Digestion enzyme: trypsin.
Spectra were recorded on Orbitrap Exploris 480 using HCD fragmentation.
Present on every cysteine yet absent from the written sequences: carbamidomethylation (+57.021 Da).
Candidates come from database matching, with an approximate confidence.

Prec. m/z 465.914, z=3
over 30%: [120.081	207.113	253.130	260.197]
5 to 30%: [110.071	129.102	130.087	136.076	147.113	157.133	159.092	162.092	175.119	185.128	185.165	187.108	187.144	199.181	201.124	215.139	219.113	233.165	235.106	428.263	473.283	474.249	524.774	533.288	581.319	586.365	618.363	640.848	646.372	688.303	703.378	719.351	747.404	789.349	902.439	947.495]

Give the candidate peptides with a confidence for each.
SFITPFDRGDIK (prob. 99%)

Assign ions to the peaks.
120.081 imm. F | 129.102 y1-H2O | 130.087 y1-NH3 | 147.113 y1 | 187.144 internal-IT-CO | 207.113 a2 | 215.139 internal-IT | 235.106 b2 | 260.197 y2 | 474.249 y8^2 | 524.774 y9^2 | 581.319 y10^2 | 688.303 internal-PFDRGD | 703.378 y6 | 947.495 y8